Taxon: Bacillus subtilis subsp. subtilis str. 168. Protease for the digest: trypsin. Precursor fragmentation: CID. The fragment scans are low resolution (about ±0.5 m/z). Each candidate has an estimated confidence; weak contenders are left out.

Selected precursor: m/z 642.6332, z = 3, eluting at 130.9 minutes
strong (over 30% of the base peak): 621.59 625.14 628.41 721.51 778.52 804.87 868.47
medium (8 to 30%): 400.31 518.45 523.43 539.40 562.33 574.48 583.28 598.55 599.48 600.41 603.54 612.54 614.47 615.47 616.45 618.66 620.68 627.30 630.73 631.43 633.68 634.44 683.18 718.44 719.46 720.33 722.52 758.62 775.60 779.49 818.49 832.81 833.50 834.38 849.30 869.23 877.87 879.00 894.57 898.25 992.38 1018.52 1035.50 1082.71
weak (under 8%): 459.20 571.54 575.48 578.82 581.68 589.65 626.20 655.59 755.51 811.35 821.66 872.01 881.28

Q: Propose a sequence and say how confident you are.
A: (+43.01)-FADNAADTADIGFDAQLK
Confidence: 0.85

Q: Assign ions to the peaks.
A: b10^2+ (518.45); y10^2+ (539.40); b5 (562.33); y5 (574.48); y5 iso1 (575.48); b12^2+ (603.54); y13^2+ (683.18); y14^2+ (718.44); y6 (721.51); y6 iso1 (722.52); y15^2+ (775.60); y7 (778.52); y7 iso1 (779.49); y17^2+ (868.47); b10 (1035.50)

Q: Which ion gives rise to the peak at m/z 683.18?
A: Assignment for m/z 683.18: y13^2+, i.e. the last 13 residues (ADTADIGFDAQLK), charge 2+.

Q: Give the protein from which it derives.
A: Flagellin (hag, P02968), residues 202 to 219.

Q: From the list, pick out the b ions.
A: b5, b10 and b12.